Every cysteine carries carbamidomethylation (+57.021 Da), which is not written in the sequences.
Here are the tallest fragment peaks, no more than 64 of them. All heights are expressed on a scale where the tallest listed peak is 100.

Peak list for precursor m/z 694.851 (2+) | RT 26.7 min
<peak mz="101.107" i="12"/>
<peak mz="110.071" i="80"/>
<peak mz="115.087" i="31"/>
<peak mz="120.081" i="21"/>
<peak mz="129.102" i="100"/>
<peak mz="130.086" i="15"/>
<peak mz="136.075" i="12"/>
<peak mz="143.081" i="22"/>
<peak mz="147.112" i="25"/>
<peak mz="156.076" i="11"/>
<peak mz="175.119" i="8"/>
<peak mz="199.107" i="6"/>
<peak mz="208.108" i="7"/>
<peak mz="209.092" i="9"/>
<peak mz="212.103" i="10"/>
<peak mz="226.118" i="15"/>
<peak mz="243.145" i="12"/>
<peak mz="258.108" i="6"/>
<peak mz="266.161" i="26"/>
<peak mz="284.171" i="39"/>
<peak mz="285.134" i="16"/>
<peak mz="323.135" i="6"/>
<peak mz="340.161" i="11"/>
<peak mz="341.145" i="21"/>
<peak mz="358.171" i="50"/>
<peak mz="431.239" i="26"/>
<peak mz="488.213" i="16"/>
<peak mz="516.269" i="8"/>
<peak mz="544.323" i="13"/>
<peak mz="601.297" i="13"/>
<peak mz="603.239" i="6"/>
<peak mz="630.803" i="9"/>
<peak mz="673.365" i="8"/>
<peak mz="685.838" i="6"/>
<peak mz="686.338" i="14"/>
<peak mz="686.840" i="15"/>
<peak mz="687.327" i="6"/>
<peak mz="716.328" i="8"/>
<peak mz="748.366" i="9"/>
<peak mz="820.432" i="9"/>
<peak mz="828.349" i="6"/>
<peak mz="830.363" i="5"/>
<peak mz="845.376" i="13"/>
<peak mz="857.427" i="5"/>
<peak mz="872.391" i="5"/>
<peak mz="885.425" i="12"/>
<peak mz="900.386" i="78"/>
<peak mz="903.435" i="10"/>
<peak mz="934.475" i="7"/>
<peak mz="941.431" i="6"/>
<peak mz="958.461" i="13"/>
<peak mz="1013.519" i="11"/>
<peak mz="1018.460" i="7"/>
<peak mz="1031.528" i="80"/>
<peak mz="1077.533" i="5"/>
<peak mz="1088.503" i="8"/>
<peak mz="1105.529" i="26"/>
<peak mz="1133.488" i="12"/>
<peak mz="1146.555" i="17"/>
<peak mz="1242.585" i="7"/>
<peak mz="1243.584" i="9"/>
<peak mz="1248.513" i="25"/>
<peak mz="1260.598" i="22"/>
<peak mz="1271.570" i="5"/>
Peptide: KNDPNFEIFHK - 99%
PTMs: none
Molecular formula: C64H93N17O18
Calculated monoisotopic mass: 1387.6884 Da
Explained intensity: 74%
Bonds covered: 10 of 10
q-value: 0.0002
Protein's organism: Homo sapiens
Precursor neutral mass: 1387.687 Da
Identified fragments: 101.11 -> a1+ | 110.07 -> imm H | 120.08 -> imm F | 129.10 -> y1-H2O+ | 130.09 -> y1-NH3+ | 147.11 -> y1+ | 212.10 -> internal-PN | 226.12 -> b2-NH3+ | 243.15 -> b2+ | 266.16 -> y2-H2O+ | 284.17 -> y2+ | 285.13 -> b5++ | 340.16 -> b3-H2O+ | 341.15 -> b3-NH3+ | 358.17 -> b3+ | 431.24 -> y3+ | 488.21 -> internal-PNFE | 516.27 -> y8++ | 544.32 -> y4+ | 601.30 -> internal-PNFEI | 630.80 -> y10++ | 673.37 -> y5+ | 686.34 -> prec-NH3++ | 686.84 -> prec-NH3++ M+1 | 716.33 -> b6+ | 748.37 -> internal-PNFEIF | 820.43 -> y6+ | 828.35 -> b7-NH3+ | 845.38 -> b7+ | 934.48 -> y7+ | 941.43 -> b8-NH3+ | 958.46 -> b8+ | 1013.52 -> y8-H2O+ | 1031.53 -> y8+ | 1077.53 -> a9+ | 1088.50 -> b9-NH3+ | 1105.53 -> b9+ | 1146.56 -> y9+ | 1242.59 -> b10+ | 1243.58 -> b10+ M+1 | 1260.60 -> y10+

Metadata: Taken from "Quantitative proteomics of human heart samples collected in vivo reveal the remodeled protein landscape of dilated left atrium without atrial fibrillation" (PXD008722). The sample analysed here came from Homo sapiens. Sample conditions: material: right atrium biopsy; clinical group: mitral valve regurgitation; fraction: 11. The proteins had been digested by trypsin. The fragmentation method was HCD, and the measurements were made on Q Exactive.